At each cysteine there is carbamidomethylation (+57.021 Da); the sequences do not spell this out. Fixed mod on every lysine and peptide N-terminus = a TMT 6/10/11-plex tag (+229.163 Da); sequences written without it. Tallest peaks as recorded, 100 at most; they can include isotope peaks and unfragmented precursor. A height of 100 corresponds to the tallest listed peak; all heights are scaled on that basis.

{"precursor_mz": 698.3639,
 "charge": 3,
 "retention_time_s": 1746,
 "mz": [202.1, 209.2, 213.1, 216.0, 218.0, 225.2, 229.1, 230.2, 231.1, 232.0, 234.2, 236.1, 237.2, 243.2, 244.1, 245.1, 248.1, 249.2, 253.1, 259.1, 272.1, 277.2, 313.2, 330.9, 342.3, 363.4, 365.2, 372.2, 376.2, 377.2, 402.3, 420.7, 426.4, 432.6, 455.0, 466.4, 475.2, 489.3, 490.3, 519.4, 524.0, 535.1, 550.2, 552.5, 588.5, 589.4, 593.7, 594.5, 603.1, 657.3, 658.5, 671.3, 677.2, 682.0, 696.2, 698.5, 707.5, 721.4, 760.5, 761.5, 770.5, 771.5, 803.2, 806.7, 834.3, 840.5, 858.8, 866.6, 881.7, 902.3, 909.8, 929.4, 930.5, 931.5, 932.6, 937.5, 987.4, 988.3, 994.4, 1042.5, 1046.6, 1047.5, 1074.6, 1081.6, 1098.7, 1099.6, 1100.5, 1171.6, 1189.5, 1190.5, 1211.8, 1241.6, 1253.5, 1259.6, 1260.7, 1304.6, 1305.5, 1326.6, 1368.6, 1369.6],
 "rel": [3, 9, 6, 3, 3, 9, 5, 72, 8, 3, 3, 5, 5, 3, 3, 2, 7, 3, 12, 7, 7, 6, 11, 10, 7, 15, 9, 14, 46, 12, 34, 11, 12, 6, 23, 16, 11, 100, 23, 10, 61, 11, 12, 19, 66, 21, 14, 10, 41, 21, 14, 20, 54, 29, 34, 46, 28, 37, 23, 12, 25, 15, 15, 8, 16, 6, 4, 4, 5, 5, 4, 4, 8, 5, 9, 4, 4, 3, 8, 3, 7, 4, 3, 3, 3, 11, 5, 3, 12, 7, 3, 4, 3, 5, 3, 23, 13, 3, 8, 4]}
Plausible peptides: {"M[+15.9949]ISSGICGSDDHVLK": "99%"}
Theoretical neutral mass: 2092.0699 Da
Mass error: +0.0 ppm
Explained intensity: 30%
Backbone bonds with an ion: 9 of 14
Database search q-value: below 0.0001
From protein: Alcohol dehydrogenase 6A (class V) (Adh6a, E9Q5Z6)
Position in protein: 41-55
Taxon: Mus musculus
Precursor neutral mass: 2092.070 Da
Residues the ladder does not order: M1-G5, S9-D10
Fragment assignments: 363.4 [y4++], 376.2 [y1], 420.7 [y9+++ or y5++], 489.3 [y2], 550.2 [y8++], 588.5 [y3], 589.4 [y3 isotope], 707.5 [y4-H2O], 721.4 [b5], 803.2 [b13++], 840.5 [y5], 937.5 [y6-H2O], 994.4 [b7], 1042.5 [y7], 1081.6 [y8-H2O], 1099.6 [y8], 1100.5 [y8 isotope], 1241.6 [y9-H2O], 1253.5 [b10], 1259.6 [y9], 1260.7 [y9 isotope], 1368.6 [b11], 1369.6 [b11 isotope]

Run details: Sample: Mus musculus. The peptides result from digestion with trypsin. The mass spectrometer used for acquisition was Orbitrap Eclipse. Fragments were measured at unit resolution, so match them within 0.5 m/z.